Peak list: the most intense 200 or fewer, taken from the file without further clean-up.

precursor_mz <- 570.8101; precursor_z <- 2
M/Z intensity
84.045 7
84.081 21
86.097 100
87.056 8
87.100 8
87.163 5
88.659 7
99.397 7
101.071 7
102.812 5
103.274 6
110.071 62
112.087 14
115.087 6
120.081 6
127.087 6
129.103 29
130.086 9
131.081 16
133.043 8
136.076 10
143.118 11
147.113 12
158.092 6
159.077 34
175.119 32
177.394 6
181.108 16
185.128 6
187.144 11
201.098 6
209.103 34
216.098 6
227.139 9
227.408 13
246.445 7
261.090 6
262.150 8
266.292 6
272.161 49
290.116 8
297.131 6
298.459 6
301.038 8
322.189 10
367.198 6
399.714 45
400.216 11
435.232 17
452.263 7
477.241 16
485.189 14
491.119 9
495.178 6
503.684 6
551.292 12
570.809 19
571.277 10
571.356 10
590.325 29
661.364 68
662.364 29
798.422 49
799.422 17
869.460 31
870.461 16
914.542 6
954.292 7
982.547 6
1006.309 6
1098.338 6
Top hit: SALAHALQSSR
ID confidence: 99%
Monoisotopic mass: 1139.6047 Da
Mass error: +0.8 ppm
Precursor neutral mass: 1139.606 Da
Stretches of unproven order: S1-A2, Q8-S9
Peaks accounted for:
y1: 175.119
y2: 262.150
y4: 477.241
y5: 590.325
y6: 661.364
y7: 798.422
y7^2: 399.714
y8: 869.460
y8^2: 435.232
y9: 982.547
b2: 159.077
b3: 272.161
b6: 551.292
y1-17: 158.092
a2: 131.081
p^2: 570.809
internal AH-28: 181.108
internal AL: 185.128
internal AH: 209.103
internal QS: 216.098
internal LAH: 322.189
internal ALQS: 400.216
immonium Q-17: 84.045
immonium L/I: 86.097
immonium Q: 101.071
immonium H: 110.071
immonium R-17: 112.087
immonium L/I 13C: 87.100
y6 13C: 662.364
y7 13C: 799.422
y8 13C: 870.461

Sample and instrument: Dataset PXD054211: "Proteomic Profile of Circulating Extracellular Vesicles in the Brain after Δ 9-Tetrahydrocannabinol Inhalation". This sample is of Rattus norvegicus origin. Sample conditions: strain: Wistar; material: cerebrospinal fluid extracellular vesicles; extract: size-exclusion EV isolation, RIPA lysis, tryptic digest. The digestion used trypsin. Which instrument? Q Exactive HF-X.